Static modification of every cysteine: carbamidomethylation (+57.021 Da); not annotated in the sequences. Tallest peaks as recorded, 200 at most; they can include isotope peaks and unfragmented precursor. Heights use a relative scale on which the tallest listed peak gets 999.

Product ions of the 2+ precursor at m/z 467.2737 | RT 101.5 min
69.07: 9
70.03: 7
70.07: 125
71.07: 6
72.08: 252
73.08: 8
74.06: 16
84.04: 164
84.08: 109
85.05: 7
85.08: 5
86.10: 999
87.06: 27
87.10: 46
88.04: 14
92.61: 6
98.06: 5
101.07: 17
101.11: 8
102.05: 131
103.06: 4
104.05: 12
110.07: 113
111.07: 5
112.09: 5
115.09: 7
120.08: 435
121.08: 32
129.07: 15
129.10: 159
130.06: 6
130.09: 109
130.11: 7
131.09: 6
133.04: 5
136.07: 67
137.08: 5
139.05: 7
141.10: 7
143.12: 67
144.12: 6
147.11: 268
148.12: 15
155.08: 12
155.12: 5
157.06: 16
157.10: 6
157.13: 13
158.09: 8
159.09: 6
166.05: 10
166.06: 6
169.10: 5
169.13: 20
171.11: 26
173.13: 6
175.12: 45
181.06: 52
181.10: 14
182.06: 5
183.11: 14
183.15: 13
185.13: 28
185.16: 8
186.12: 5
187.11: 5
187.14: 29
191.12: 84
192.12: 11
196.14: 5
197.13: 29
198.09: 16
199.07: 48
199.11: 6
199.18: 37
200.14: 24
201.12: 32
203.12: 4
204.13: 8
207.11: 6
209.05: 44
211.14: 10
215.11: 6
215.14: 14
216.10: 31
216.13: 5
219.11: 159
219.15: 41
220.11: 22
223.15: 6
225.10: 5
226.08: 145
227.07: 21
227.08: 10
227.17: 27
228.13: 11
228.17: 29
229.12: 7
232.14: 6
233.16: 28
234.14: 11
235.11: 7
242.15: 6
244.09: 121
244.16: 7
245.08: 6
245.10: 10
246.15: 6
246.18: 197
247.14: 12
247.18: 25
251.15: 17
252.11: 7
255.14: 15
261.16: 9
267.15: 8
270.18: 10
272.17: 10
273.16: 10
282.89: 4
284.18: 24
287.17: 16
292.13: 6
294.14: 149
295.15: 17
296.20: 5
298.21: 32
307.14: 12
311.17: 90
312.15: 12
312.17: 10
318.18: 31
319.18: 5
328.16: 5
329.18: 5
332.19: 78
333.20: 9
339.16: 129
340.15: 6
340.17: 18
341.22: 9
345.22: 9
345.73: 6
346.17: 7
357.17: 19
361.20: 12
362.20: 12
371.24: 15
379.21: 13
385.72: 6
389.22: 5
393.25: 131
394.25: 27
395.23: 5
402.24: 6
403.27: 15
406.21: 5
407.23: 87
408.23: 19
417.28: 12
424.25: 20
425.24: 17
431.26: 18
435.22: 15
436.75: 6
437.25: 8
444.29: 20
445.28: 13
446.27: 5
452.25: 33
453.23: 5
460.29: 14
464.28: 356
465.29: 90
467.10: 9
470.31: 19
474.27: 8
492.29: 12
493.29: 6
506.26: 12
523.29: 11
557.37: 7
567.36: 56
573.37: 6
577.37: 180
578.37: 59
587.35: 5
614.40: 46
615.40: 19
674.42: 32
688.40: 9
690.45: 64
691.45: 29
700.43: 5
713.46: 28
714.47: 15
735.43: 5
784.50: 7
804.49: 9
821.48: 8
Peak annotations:
mz,ion
147.11,y(1) +K
246.18,y(2) +V
393.25,y(3) +F
464.28,y(4) +A
577.37,y(5) +L
690.45,y(6) +L
345.73,y(6)^2
804.49,y(7) +N
244.09,b(2) +EN
357.17,b(3) +L
129.10,y(1)-18
130.09,y(1)-17
228.17,y(2)-18
446.27,y(4)-18
226.08,b(2)-18
227.07,b(2)-17
339.16,b(3)-18
340.15,b(3)-17
452.25,b(4)-18
453.23,b(4)-17
523.29,b(5)-18
102.05,a(1)
216.10,a(2)
329.18,a(3)
157.13,int LA-28
185.13,int LA
191.12,int AF-28
199.18,int LL-28
200.14,int NL-28
219.11,int AF
219.15,int FV-28
227.17,int LL
228.13,int NL
247.14,int FV
298.21,int LLA
318.18,int AFV
332.19,int LAF
341.22,int NLL
431.26,int LAFV
445.28,int LLAF
72.08,immonium V
84.04,immonium E-18
84.08,immonium K-17
86.10,immonium L/I
87.06,immonium N
101.11,immonium K
120.08,immonium F
73.08,immonium V+i
85.05,immonium E-18+i
85.08,immonium K-17+i
87.10,immonium L/I+i
103.06,a(1)+i
121.08,immonium F+i
130.11,y(1)-18+i
131.09,y(1)-17+i
148.12,y(1)+i
192.12,int AF-28+i
220.11,int AF+i
227.08,b(2)-18+i
245.10,b(2)+i
247.18,y(2)+i
319.18,int AFV+i
333.20,int LAF+i
340.17,b(3)-18+i
394.25,y(3)+i
465.29,y(4)+i
578.37,y(5)+i
691.45,y(6)+i
Assignment: ENLLAFVK
Probability correct: 99%
Chemical formula: C44H72N10O12
Calculated monoisotopic mass: 932.5331 Da
Share of listed intensity explained: 70%
Backbone bonds with an ion: 7 of 7
From protein: Protein disulfide-isomerase (P4HB, A0A671TNP4)
Species: Sparus aurata

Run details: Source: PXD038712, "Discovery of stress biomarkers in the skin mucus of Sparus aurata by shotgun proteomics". Taxonomy: Sparus aurata. Conditions of this sample: material: skin mucus; treatment: hypoxia. The peptides result from digestion with trypsin. These spectra were measured on Q Exactive.